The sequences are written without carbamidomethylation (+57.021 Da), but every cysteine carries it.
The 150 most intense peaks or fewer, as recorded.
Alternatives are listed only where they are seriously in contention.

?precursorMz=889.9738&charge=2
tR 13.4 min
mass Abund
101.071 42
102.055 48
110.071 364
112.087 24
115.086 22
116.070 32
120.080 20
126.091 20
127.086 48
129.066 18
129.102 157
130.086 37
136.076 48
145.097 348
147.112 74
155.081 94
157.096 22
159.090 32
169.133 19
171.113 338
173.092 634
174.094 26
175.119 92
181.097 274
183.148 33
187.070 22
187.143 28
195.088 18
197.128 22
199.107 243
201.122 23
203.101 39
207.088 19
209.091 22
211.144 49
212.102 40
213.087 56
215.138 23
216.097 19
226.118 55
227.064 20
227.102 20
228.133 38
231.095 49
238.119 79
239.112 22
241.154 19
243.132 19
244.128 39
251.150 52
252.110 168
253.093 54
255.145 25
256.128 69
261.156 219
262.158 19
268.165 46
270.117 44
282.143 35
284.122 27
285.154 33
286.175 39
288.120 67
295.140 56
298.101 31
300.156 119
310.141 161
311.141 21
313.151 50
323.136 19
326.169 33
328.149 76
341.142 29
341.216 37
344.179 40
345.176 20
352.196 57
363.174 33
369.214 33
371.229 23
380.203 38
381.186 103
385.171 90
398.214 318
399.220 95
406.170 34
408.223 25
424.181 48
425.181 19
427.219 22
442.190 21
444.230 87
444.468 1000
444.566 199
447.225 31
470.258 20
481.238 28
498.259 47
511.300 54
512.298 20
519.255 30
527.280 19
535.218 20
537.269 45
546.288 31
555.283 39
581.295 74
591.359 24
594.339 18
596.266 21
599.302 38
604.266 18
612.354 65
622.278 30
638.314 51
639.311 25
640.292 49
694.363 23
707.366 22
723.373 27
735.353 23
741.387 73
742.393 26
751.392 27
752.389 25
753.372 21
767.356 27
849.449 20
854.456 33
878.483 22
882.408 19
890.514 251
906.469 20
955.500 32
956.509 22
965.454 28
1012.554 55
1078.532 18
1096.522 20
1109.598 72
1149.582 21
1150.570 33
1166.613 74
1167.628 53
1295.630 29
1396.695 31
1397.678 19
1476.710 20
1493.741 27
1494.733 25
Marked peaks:
102.055	Imm-E
110.071	Imm-H
129.102	y1-H2O+
130.086	y1-NH3+
145.097	a2+
147.112	y1+
155.081	b2-H2O+
173.092	b2+
174.094	b2+ isotope
212.102	internal GPG
238.119	internal PGT-H2O
244.128	y2-NH3+
256.128	internal PGT
261.156	y2+
262.158	y2+ isotope
268.165	b3-H2O+
284.122	internal EGP
286.175	b3+
288.120	internal TEG
310.141	internal PTE-H2O
311.141	internal PTE-H2O isotope
313.151	internal GPGT
326.169	internal TIE-H2O
328.149	internal PTE
341.142	internal EGPG
344.179	internal TIE
352.196	internal TIH
369.214	internal PGTI
380.203	y3-H2O+
381.186	y3-NH3+
385.171	internal PTEG
398.214	y3+
399.220	y3+ isotope
481.238	internal ETIH
498.259	y9-NH3++
511.300	y4+
546.288	y10-H2O++
594.339	y5-H2O+
599.302	internal PGTIET
612.354	y5+
723.373	y6-H2O+
741.387	y6+
742.393	y6+ isotope
854.456	y7+
955.500	y8+
956.509	y8+ isotope
1012.554	y9+
1109.598	y10+
1149.582	b12-H2O+
1166.613	y11+
1396.695	y13+
1476.710	y14-NH3+
1493.741	y14+
1494.733	y14+ isotope
Potential peptides:
#1 TALPTEGPGTIETIHNK [confident]
PTMs: none; Precursor mass error: +6.8 ppm; Explained intensity: 45%; Bonds covered: 14 of 16

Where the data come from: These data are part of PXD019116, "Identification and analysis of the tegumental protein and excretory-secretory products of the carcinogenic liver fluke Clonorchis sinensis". Organisms in this study: Rattus norvegicus and Clonorchis sinensis. Sample conditions: time: adult stage. Peptides were produced with trypsin as the protease. Mass spectrometer: LTQ Orbitrap Elite.